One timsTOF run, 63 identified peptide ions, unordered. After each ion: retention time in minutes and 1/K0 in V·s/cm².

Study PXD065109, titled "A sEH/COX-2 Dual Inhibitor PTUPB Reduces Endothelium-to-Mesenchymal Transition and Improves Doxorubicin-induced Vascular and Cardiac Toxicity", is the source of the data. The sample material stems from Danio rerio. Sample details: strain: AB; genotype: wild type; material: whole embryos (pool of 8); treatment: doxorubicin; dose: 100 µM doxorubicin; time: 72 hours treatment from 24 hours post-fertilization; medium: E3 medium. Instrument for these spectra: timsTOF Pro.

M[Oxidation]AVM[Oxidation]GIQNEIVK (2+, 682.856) RT 59.2 min; 1/K0 = 0.927
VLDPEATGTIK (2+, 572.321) RT 59.4 min; 1/K0 = 0.865
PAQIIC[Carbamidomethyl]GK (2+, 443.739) RT 23.3 min; 1/K0 = 0.763
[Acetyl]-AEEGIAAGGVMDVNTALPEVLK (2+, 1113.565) RT 66.1 min; 1/K0 = 1.346
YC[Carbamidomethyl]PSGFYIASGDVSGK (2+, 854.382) RT 66.6 min; 1/K0 = 1.021
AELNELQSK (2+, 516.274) RT 25.1 min; 1/K0 = 0.814
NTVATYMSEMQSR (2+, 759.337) RT 63.2 min; 1/K0 = 0.982
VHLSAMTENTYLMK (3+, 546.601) RT 68.1 min; 1/K0 = 0.777
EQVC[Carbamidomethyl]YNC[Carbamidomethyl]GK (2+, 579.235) RT 20.0 min; 1/K0 = 0.847
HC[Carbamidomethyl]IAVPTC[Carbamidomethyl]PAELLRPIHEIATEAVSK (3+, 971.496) RT 70.2 min; 1/K0 = 1.042
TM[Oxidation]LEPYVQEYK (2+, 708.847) RT 59.7 min; 1/K0 = 0.946
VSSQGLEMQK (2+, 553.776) RT 24.3 min; 1/K0 = 0.833
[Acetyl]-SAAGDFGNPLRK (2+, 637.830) RT 61.8 min; 1/K0 = 0.937
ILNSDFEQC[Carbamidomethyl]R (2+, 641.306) RT 59.1 min; 1/K0 = 0.893
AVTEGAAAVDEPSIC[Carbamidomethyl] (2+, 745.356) RT 40.2 min; 1/K0 = 0.938
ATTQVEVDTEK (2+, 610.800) RT 22.4 min; 1/K0 = 0.882
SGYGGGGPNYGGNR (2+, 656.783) RT 21.5 min; 1/K0 = 0.887
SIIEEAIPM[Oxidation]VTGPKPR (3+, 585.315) RT 67.9 min; 1/K0 = 0.772
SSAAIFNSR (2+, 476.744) RT 27.2 min; 1/K0 = 0.790
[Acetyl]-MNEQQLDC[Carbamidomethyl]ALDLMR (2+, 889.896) RT 66.4 min; 1/K0 = 1.090
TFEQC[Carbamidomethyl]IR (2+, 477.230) RT 25.9 min; 1/K0 = 0.798
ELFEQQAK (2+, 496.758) RT 26.3 min; 1/K0 = 0.803
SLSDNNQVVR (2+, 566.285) RT 23.0 min; 1/K0 = 0.827
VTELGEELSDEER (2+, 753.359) RT 58.9 min; 1/K0 = 0.976
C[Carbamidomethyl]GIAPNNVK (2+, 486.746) RT 22.9 min; 1/K0 = 0.807
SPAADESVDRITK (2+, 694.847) RT 67.4 min; 1/K0 = 0.941
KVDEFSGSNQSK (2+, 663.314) RT 18.9 min; 1/K0 = 0.894
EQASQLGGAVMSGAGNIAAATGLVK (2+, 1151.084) RT 67.0 min; 1/K0 = 1.224
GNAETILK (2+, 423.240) RT 25.7 min; 1/K0 = 0.763
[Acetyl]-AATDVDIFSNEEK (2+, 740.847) RT 52.0 min; 1/K0 = 1.035
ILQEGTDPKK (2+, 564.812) RT 19.8 min; 1/K0 = 0.854
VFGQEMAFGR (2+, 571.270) RT 67.3 min; 1/K0 = 0.856
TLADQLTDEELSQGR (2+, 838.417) RT 60.0 min; 1/K0 = 1.010
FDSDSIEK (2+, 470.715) RT 23.8 min; 1/K0 = 0.789
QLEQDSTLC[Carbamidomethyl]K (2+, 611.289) RT 23.2 min; 1/K0 = 0.884
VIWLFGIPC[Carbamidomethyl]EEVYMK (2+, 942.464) RT 68.4 min; 1/K0 = 1.151
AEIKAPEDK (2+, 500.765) RT 19.9 min; 1/K0 = 0.821
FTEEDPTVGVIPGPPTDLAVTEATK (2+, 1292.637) RT 66.9 min; 1/K0 = 1.324
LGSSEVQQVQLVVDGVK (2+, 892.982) RT 66.9 min; 1/K0 = 1.075
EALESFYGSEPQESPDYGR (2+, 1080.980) RT 59.8 min; 1/K0 = 1.132
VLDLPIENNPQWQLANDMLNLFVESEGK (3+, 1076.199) RT 68.7 min; 1/K0 = 1.064
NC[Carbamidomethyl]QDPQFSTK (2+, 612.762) RT 22.3 min; 1/K0 = 0.884
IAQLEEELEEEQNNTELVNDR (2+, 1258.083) RT 63.9 min; 1/K0 = 1.229
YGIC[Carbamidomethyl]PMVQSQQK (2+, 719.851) RT 60.1 min; 1/K0 = 0.959
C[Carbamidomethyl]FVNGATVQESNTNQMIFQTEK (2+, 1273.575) RT 64.3 min; 1/K0 = 1.242
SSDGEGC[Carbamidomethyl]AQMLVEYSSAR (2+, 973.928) RT 59.1 min; 1/K0 = 1.092
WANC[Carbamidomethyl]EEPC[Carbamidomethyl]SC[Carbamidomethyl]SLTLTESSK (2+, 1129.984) RT 58.7 min; 1/K0 = 1.177
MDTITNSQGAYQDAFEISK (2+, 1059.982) RT 63.3 min; 1/K0 = 1.149
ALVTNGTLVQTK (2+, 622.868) RT 60.2 min; 1/K0 = 0.909
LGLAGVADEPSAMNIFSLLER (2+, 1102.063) RT 68.6 min; 1/K0 = 1.221
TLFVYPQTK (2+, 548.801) RT 67.2 min; 1/K0 = 0.856
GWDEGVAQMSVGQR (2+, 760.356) RT 61.7 min; 1/K0 = 0.961
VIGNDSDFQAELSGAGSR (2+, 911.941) RT 59.8 min; 1/K0 = 1.061
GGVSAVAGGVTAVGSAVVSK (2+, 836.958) RT 64.5 min; 1/K0 = 1.171
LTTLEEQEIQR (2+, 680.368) RT 58.3 min; 1/K0 = 0.933
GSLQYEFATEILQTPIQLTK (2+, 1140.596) RT 67.8 min; 1/K0 = 1.236
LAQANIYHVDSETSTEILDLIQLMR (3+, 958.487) RT 69.7 min; 1/K0 = 1.019
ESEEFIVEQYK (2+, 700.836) RT 60.9 min; 1/K0 = 0.954
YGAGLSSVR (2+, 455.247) RT 59.1 min; 1/K0 = 0.790
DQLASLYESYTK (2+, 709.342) RT 63.3 min; 1/K0 = 0.967
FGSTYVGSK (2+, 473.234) RT 24.4 min; 1/K0 = 0.792
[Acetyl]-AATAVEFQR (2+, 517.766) RT 43.2 min; 1/K0 = 0.844
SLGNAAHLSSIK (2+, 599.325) RT 67.9 min; 1/K0 = 0.902